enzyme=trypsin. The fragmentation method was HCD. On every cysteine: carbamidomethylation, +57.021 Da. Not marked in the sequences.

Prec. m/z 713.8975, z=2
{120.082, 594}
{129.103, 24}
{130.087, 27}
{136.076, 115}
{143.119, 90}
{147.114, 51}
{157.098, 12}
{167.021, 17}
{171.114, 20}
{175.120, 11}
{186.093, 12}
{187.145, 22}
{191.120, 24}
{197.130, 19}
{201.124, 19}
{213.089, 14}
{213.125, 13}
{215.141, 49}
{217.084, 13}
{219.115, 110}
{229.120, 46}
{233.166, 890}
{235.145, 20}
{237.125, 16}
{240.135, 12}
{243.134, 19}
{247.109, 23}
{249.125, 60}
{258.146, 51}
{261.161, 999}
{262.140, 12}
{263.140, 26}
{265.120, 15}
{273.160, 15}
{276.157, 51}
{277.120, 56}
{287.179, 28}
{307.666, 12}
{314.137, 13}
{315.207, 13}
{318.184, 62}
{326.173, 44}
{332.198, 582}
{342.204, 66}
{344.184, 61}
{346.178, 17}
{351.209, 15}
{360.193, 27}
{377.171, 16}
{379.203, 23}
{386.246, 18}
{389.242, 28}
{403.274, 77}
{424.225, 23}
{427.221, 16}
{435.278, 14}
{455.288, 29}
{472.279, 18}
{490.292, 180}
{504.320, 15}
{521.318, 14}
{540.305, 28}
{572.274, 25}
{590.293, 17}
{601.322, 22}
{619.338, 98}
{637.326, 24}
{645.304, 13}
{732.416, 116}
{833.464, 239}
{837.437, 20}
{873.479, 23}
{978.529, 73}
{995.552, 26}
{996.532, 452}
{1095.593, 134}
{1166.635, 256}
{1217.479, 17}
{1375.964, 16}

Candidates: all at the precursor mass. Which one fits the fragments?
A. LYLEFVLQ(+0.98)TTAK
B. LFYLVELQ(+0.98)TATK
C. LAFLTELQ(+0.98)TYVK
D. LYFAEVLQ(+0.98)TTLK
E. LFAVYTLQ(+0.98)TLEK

Result: E, LFAVYTLQ(+0.98)TLEK. Matched fragment ions of the b and y series: 1 for A, 4 for B, 3 for C, 2 for D and 12 for E.

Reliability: 0.99
Peaks accounted for: [(120.08, "Imm-F"), (129.10, "y1-18"), (130.09, "y1-17"), (136.08, "Imm-Y"), (143.12, "internal AV-28"), (147.11, "y1"), (171.11, "internal AV"), (187.15, "internal TL-28"), (191.12, "internal FA-28"), (197.13, "internal TL-18"), (215.14, "internal TL"), (219.12, "internal FA"), (233.17, "a2"), (235.15, "internal VY-28"), (237.13, "internal YT-28"), (243.13, "internal LQ(+0.98)"), (247.11, "internal YT-18"), (258.15, "y2-18"), (261.16, "b2"), (263.14, "internal VY"), (265.12, "internal YT"), (276.16, "y2"), (318.18, "internal FAV"), (326.17, "internal TLQ(+0.98)-18"), (332.20, "b3"), (344.18, "internal TLQ(+0.98)"), (389.24, "y3"), (472.28, "y4-18"), (490.29, "y4"), (601.32, "y5-18"), (619.34, "y5"), (732.42, "y6"), (833.46, "y7"), (978.53, "y8-18"), (996.53, "y8"), (1095.59, "y9"), (1166.64, "y10")]